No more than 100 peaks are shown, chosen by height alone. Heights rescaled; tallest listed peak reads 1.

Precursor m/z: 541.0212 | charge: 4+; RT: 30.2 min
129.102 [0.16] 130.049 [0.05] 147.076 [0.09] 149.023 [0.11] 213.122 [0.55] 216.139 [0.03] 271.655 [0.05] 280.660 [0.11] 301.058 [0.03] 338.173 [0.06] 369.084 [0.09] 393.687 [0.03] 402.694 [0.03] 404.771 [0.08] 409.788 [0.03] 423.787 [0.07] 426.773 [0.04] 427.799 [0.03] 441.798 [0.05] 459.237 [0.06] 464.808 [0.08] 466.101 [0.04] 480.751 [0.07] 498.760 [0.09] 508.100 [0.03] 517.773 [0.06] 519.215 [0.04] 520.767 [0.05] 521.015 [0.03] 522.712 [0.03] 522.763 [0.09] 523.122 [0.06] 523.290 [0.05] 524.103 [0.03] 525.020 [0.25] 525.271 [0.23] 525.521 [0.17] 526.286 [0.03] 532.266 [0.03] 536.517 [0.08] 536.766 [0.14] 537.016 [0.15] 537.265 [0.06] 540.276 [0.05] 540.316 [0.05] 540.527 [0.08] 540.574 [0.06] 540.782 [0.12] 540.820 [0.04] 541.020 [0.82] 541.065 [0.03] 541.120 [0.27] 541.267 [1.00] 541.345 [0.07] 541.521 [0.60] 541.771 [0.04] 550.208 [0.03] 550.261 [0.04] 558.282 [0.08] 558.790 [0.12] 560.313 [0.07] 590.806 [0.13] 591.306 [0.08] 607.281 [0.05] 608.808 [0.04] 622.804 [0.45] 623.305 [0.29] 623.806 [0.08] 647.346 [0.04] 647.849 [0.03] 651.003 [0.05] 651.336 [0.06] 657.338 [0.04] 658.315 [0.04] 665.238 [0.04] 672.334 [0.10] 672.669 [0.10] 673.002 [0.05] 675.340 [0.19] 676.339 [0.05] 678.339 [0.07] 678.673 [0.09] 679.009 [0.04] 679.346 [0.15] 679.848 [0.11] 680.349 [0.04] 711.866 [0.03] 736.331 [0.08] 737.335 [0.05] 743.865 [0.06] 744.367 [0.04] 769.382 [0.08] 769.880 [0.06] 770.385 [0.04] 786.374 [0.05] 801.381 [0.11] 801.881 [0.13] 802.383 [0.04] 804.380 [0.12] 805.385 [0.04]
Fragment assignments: 147.076 (y1); 216.139 (y3 2+); 560.313 (y4); 280.660 (y4 2+); 675.340 (y5); 338.173 (y5 2+); 804.380 (y6); 402.694 (y6 2+); 459.237 (y7 2+); 522.763 (b8 2+); 558.282 (b9 2+); 622.804 (b10 2+); 679.346 (b11 2+); 743.865 (b12 2+); 801.381 (b13 2+); 672.334 (b16 3+); 130.049 (y1-NH3); 271.655 (y4-H2O 2+); 658.315 (y5-NH3); 786.374 (y6-H2O); 393.687 (y6-H2O 2+); 525.020 (precursor-CH4SO 4+); 536.517 (precursor-H2O 4+); 536.766 (precursor-NH3 4+); 541.020 (precursor 4+); 525.271 (precursor-CH4SO 4+ M+1); 525.521 (precursor-CH4SO 4+ M+2); 537.016 (precursor-NH3 4+ M+1); 537.265 (precursor-NH3 4+ M+2); 541.267 (precursor 4+ M+1); 541.521 (precursor 4+ M+2); 541.771 (precursor 4+ M+3); 623.305 (b10 2+ M+1); 623.806 (b10 2+ M+2); 672.669 (b16 3+ M+1); 673.002 (b16 3+ M+2); 676.339 (y5 M+1); 679.848 (b11 2+ M+1); 680.349 (b11 2+ M+2); 744.367 (b12 2+ M+1); 801.881 (b13 2+ M+1); 802.383 (b13 2+ M+2); 805.385 (y6 M+1)
Top candidate: VRQVREM[Oxidation]EAELEDERKQ (prob. 99%)
Theoretical neutral mass: 2160.0593 Da
Intensity explained: 62%
Protein match: Myosin-9 (MYH9, P35579)
Location: 1588-1604
Species: Homo sapiens
Neutral mass: 2160.056 Da
Residues whose order the peaks leave open: V1-E8, R15-K16

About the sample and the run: The biological material was derived from Homo sapiens. The peptides were analyzed without enzymatic digestion. Fragment spectra were generated by HCD and measured on LTQ Orbitrap.